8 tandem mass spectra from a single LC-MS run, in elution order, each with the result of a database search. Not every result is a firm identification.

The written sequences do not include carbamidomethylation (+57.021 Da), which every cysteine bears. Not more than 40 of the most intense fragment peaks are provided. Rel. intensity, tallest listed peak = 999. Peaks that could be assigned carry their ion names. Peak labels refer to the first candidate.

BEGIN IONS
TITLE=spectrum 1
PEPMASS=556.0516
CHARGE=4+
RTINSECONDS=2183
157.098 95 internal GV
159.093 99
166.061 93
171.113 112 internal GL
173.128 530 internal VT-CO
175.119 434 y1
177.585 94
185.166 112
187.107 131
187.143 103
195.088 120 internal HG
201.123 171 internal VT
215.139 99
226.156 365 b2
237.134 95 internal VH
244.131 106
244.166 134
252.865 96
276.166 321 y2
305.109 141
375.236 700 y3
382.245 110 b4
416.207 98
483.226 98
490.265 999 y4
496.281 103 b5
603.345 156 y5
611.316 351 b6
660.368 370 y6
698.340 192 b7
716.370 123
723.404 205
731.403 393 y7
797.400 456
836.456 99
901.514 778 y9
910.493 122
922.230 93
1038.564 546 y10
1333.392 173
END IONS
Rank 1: KPGVNDSTNGLVHGIAGLDVTR as its M+1 isotope (high) / KPGVNDSTN[Deamidated]GLVHGIAGLDVTR (very low)

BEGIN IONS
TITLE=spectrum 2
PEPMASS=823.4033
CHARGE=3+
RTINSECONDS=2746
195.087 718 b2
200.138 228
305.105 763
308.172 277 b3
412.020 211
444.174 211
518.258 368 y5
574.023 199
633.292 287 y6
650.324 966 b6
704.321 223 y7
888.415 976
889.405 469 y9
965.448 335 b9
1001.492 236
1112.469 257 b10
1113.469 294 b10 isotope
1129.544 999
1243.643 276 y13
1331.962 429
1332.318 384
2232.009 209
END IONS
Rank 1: GHLDNISNNM[Oxidation]LIGAINAAN[Deamidated]GEANK (moderate)

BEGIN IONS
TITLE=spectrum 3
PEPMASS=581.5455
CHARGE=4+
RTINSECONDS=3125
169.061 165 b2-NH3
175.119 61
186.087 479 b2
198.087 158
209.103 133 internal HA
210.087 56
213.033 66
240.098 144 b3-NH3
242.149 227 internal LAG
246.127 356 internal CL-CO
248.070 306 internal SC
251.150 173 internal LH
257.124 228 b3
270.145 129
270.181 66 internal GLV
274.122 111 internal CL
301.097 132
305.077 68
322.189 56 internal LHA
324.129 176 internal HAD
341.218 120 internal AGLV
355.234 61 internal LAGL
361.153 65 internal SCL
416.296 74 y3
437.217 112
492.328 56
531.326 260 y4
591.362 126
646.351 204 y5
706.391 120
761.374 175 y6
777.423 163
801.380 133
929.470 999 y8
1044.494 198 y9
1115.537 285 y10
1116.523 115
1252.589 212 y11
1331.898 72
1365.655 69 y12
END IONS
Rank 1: NAASCLAGLVLHADPADDDRLK as its M+1 isotope (very high)

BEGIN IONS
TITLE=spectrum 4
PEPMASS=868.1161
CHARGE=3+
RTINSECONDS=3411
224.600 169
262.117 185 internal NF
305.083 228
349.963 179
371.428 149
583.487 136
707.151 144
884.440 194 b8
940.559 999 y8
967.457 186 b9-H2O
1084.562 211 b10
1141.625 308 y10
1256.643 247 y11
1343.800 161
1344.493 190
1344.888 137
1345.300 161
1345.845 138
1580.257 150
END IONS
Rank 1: NSNRPPAFTVNFDSNPNLNLTLR as its M+1 isotope (low)

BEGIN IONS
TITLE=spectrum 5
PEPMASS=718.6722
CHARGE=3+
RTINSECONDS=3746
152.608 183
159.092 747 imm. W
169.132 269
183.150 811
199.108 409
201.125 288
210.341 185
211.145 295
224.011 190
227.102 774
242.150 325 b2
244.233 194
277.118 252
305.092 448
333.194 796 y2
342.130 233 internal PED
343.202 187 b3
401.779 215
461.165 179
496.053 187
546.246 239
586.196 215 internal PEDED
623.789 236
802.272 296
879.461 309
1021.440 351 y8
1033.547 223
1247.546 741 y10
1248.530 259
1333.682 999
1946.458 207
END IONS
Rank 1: IQTSFELSPEDEDTDIWK as its M+1 isotope (high)

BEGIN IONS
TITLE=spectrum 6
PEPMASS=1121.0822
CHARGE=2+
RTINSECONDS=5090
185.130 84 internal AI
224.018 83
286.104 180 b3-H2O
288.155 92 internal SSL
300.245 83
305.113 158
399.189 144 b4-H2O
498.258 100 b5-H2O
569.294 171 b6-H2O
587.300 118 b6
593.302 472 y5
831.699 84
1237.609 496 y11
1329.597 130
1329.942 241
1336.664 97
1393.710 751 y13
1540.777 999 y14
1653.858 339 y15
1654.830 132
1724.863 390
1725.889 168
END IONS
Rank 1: ESSLVAIFGVDPITFAPYASR as its M+1 isotope (high)

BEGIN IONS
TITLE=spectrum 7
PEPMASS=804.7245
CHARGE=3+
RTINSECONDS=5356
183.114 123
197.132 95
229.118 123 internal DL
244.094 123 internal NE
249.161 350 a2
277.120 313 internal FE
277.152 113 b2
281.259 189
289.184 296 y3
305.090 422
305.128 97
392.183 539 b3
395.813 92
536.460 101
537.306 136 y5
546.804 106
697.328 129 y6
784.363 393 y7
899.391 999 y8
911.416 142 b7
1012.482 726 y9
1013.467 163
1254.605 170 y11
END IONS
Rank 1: LYDLYNEVFEIIDSCTFAAK as its M+1 isotope (very high)

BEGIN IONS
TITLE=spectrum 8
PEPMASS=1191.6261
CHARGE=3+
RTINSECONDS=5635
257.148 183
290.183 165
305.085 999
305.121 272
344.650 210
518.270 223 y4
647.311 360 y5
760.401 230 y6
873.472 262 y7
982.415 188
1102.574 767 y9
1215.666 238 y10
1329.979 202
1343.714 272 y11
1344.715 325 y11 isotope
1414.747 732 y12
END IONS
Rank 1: TTAPAQFPAAAAASSAVGSVEASLAQITQLLEQQSR as its M+2 isotope (low)

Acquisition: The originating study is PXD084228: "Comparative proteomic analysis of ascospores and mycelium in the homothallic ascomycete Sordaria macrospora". This sample is of Sordaria macrospora origin. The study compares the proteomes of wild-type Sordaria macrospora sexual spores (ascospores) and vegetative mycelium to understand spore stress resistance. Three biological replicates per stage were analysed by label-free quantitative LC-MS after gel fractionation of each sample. Recorded for this sample: genotype: wild type; medium: SWG medium. The protease used was trypsin. Instrument used: Q Exactive HF. Fragmentation used: HCD.